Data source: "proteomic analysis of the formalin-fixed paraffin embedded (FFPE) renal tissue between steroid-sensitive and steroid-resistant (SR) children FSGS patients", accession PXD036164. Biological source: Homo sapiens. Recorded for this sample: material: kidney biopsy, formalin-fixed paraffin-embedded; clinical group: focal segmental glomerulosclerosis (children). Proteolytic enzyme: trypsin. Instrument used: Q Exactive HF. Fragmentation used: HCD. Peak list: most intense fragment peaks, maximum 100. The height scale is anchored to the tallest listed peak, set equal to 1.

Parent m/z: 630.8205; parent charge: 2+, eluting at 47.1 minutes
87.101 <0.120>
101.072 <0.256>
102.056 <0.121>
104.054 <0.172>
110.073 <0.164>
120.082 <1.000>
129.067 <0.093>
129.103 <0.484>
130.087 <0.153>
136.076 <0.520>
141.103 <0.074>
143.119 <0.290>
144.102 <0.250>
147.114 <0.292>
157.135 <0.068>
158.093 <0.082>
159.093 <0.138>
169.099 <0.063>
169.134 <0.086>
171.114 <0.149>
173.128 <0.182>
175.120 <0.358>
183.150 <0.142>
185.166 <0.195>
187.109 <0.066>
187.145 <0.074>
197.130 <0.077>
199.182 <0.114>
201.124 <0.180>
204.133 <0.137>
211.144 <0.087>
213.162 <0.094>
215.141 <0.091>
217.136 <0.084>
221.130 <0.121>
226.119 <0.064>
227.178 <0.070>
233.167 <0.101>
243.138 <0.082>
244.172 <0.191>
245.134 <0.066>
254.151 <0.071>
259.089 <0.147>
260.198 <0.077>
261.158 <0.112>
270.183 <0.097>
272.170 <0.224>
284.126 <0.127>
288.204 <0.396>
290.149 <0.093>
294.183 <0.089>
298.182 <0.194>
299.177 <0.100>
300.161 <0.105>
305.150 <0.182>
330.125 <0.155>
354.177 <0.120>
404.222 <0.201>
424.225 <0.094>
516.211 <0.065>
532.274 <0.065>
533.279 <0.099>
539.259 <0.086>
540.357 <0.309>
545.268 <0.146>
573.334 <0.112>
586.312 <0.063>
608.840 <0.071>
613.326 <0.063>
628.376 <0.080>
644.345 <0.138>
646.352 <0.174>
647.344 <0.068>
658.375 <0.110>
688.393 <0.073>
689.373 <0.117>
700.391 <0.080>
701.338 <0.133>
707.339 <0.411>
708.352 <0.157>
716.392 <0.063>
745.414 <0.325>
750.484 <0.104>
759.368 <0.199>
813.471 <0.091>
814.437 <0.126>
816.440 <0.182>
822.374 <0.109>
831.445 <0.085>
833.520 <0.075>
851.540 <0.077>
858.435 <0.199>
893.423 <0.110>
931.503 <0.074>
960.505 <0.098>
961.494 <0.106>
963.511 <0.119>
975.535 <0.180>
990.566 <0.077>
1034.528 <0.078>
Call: [+27.9949]-TEAWVLETAGR (very low, 35%)
Assigned peaks:
mz,ion
102.056,a1
158.093,y1-NH3
159.093,imm(W)
175.120,y1
259.089,b2
330.125,b3
404.222,y4
516.211,b4
646.352,y6
745.414,y7
931.503,y8